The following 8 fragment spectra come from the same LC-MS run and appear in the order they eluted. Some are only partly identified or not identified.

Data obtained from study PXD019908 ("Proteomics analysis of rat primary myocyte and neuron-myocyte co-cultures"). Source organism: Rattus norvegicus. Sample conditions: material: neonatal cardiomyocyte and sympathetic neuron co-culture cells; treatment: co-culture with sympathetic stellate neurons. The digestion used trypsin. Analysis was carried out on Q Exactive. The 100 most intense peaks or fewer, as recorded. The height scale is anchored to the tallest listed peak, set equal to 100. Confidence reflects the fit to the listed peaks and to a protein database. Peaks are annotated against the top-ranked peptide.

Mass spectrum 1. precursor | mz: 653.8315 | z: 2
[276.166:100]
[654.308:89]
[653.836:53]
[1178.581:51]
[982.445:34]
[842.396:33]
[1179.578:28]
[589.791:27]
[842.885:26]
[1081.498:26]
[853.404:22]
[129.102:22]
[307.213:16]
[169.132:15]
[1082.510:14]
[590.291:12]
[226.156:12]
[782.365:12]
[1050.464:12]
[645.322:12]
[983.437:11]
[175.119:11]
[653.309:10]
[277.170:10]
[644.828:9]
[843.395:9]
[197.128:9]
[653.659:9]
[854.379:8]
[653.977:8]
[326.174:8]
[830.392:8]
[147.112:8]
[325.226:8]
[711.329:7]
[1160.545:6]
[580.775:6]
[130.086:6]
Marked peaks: 147.112 y1 +K, 982.445 y8, 1081.498 y9 +V, 1178.581 y10 +P, 589.791 y10++, 226.156 b2 +KP, 325.226 b3 +V, 1160.545 b10, 580.775 b10++, 129.102 y1-H2O, 130.086 y1-NH3, 307.213 b3-H2O, 644.828 prec-H2O++, 645.322 prec-NH3++, 653.836 prec++, 169.132 int(PV-CO), 197.128 int(PV), 590.291 y10++ iso1, 1082.510 y9 iso1, 1179.578 y10 iso1
Top candidate: KPVHPNDHVNK plus a sodium ion in place of a proton (+21.982 Da), site not determined
Assignment confidence: 0.40
Other possibilities: other (confidence 0.60)

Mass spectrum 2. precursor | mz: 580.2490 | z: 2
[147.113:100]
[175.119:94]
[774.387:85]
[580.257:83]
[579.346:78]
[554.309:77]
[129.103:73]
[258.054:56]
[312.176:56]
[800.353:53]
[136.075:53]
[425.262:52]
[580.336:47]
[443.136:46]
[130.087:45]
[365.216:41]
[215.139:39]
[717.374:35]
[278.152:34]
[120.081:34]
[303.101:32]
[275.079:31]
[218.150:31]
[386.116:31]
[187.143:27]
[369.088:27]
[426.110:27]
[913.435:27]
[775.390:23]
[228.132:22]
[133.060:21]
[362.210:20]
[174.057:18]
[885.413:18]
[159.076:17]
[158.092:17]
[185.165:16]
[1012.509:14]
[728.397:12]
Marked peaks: 175.119 y1 +R, 312.176 y2 +H, 425.262 y3 +L, 554.309 y4 +E, 717.374 y5 +Y, 774.387 y6 +G, 885.413 y7 +Q[-17.0265], 275.079 b2 +C[+57.0215]N, 386.116 b3 +Q[-17.0265], 443.136 b4 +G, 158.092 y1-NH3, 258.054 b2-NH3, 369.088 b3-NH3, 426.110 b4-NH3, 136.075 imm. Y, 775.390 y6 iso1
Top candidate: C[+57.0215]NQ[-17.0265]GYELHR
Assignment confidence: 0.65
Other possibilities: C[+57.0215]N[-17.0265]QGYELHR (confidence 0.10); other (confidence 0.25)
These differ only in where the modification sits.

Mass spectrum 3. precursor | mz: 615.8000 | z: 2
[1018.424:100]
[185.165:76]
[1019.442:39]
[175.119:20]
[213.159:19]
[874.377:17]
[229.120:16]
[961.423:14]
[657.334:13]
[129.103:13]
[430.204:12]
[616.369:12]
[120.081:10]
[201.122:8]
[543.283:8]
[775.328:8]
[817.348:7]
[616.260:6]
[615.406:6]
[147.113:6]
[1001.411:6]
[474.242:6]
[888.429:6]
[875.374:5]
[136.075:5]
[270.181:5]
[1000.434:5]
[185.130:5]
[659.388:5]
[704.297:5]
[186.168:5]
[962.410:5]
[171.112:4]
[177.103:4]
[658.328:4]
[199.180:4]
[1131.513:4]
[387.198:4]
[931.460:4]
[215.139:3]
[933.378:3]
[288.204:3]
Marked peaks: 175.119 y1 +R, 430.204 y4 +D[-18.0106]SA, 543.283 y5 +L, 657.334 y6 +N, 817.348 y7 +C[+57.0215], 874.377 y8 +G, 961.423 y9 +S, 1018.424 y10 +G, 1131.513 y11 +I, 213.159 b2 +VI, 270.181 b3 +G, 1000.434 y10-H2O, 1001.411 y10-NH3, 185.165 a2, 171.112 int(IG), 186.168 a2 iso1, 875.374 y8 iso1
Top candidate: VIGSGC[+57.0215]NLD[-18.0106]SAR
Assignment confidence: 0.80
Other possibilities: VIGSGC[+57.0215]NLDS[-18.0106]AR (confidence 0.05)
These differ only in where the modification sits.

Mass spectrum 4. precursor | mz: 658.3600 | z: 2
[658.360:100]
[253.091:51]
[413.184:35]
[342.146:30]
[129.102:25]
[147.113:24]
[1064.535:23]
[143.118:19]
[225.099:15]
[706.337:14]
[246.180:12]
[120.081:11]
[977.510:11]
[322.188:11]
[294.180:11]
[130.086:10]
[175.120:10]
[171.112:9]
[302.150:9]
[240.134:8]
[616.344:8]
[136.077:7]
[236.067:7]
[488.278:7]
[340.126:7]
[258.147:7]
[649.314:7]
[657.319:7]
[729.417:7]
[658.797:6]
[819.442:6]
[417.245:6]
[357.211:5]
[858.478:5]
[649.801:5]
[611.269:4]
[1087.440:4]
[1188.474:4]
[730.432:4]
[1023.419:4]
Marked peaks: 147.113 y1 +K, 246.180 y2 +V, 417.245 y4 +GN, 488.278 y5 +A, 616.344 y6 +Q, 729.417 y7 +I, 858.478 y8 +E, 171.112 b2 +GI, 258.147 b3 +S, 129.102 y1-H2O, 130.086 y1-NH3, 240.134 b3-H2O, 143.118 a2
Top candidate: GISAQEIQAGNVK at M+1
Assignment confidence: 0.99
Other possibilities: none
Source protein: Xin actin-binding repeat-containing protein 2 (Xirp2, Q71LX6)
Residues: 811-823
Residues whose order the peaks leave open: G1-I2, A4-Q5, G10-N11

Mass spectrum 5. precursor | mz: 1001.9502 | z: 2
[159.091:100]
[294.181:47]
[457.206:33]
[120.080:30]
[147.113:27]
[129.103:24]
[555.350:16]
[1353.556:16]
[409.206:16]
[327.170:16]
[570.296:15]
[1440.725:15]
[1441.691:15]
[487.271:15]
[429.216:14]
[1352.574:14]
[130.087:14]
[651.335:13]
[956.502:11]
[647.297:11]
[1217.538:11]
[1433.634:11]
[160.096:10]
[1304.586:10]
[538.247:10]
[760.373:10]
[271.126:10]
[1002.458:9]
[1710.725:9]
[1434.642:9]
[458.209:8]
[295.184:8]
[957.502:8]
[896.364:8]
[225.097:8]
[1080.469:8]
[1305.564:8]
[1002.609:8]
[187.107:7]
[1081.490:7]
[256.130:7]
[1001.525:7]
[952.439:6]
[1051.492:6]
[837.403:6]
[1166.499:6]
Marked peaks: 147.113 y1 +K, 294.181 y2 +F, 409.206 y3 +D, 538.247 y4 +E, 651.335 y5 +I, 837.403 y7 +AD, 952.439 y8 +D, 1080.469 y9 +Q, 1217.538 y10 +H, 1304.586 y11 +S, 1433.634 y12 +E, 271.126 b2 +[+27.9949]-IE, 457.206 b3 +W, 570.296 b4 +L, 1051.492 b8, 1166.499 b9 +D, 1352.574 b11 +AD, 129.103 y1-H2O, 130.087 y1-NH3, 429.216 a3, 225.097 int(SH), 120.080 imm. F, 159.091 imm. W, 160.096 imm. W iso1, 295.184 y2 iso1, 458.209 b3 iso1, 1434.642 y12 iso1
Top candidate: [+27.9949]-IEWLESHQDADIEDFK
Assignment confidence: 0.90
Other possibilities: none
Error: -4.9 ppm
Source protein: Endoplasmic reticulum chaperone BiP (Hspa5, P06761)
Residues: 602-617
Residues whose order the peaks leave open: I1-E2, A10-D11

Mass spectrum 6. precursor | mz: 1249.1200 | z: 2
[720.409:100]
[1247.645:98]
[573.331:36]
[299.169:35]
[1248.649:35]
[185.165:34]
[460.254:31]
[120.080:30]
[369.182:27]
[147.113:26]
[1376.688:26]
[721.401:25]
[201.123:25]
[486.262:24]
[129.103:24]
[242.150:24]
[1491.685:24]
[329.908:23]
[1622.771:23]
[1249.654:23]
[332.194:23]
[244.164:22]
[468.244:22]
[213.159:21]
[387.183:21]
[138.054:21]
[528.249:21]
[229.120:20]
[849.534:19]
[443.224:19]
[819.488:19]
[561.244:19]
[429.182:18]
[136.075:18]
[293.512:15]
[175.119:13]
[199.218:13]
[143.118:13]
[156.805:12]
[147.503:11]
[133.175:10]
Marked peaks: 147.113 y1 +K, 332.194 y3 +NA, 460.254 y4 +Q, 573.331 y5 +L, 720.409 y6 +F, 819.488 y7 +V, 1376.688 y12, 1491.685 y13 +D, 1622.771 y14 +M, 213.159 b2 +LV, 486.262 b5 +ESG, 129.103 y1-H2O, 201.123 y2-NH3, 443.224 y4-NH3, 468.244 b5-H2O, 185.165 a2, 229.120 int(VE), 242.150 int(IQ), 429.182 int(PEMA), 528.249 int(PEMAV), 120.080 imm. F
Top candidate: LVESGIQFMDEPEMAVFLQNAK at M+1
Assignment confidence: 0.98
Other possibilities: none
Source protein: Tripartite motif-containing protein 55 (Trim55, Q5PQN5)
Residues: 261-282
Residues whose order the peaks leave open: L1-V2, E3-G5, I6-F8, E11-A15, N20-A21

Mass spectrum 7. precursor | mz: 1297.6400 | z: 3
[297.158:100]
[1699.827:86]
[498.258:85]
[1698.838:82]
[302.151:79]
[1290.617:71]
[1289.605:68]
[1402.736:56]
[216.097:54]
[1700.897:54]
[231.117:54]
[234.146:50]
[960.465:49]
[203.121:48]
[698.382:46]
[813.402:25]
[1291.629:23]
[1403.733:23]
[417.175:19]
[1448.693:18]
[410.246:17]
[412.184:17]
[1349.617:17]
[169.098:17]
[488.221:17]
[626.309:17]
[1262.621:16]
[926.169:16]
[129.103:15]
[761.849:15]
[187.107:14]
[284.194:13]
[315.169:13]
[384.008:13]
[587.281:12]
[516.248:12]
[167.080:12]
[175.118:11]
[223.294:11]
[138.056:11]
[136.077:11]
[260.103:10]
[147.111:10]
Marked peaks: 147.111 y1 +K, 234.146 y2 +S, 498.258 y4 +TY, 698.382 y6 +SI, 813.402 y7 +D, 960.465 y8 +F, 1289.605 y11 +SEL, 1402.736 y12 +I, 1698.838 y15 +PAQ, 231.117 b2 +VM, 302.151 b3 +A, 516.248 b5 +VD, 587.281 b6 +A, 129.103 y1-H2O, 1290.617 y24-H2O++, 1448.693 b15-H2O, 203.121 a2, 169.098 int(PA), 216.097 int(NT), 412.184 int(PANE), 626.309 int(PAQISE), 136.077 imm. Y, 1403.733 y12 iso1, 1699.827 y15 iso1
Top candidate: VMAVDALASSHPLSSPANEVNTPAQISELFDSITYSK at M+1
Assignment confidence: 0.55
Other possibilities: VMAVDALASSHPLSSPAN[+0.9840]EVNTPAQISELFDSITYSK (confidence 0.20); VMAVDALASSHPLSSPANEVN[+0.9840]TPAQISELFDSITYSK (confidence 0.15)
Deamidation and a 13C precursor both add about 1 Da.
Source protein: Aminopeptidase N (Anpep, P15684)
Residues: 442-478

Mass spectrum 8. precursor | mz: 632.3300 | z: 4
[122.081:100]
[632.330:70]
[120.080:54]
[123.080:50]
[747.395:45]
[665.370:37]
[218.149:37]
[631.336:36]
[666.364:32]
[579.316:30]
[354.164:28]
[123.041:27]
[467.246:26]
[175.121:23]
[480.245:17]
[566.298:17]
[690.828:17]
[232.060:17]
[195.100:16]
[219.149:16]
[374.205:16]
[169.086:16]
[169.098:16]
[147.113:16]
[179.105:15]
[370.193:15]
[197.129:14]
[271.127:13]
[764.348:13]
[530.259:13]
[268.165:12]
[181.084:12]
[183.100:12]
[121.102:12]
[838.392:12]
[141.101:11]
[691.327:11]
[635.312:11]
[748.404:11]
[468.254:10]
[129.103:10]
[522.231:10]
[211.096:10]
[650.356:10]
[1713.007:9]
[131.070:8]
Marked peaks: 147.113 y1 +K, 218.149 y2 +A, 480.245 y4 +FD, 579.316 y5 +V, 650.356 y6 +A, 747.395 y7 +P, 374.205 y7++, 690.828 b13++, 129.103 y1-H2O, 268.165 int(PAV), 467.246 int(HVMV), 530.259 int(PAVFD), 120.080 imm. F, 468.254 int(HVMV) iso1, 691.327 b13++ iso1, 748.404 y7 iso1
Top candidate: GDLSGHFEHVMVALITAPAVFDAK at M+1
Assignment confidence: 0.90
Other possibilities: none
Source protein: Annexin A3 (Anxa3, P14669)
Residues: 75-98
Residues whose order the peaks leave open: G1-A13, L14-A17, F21-D22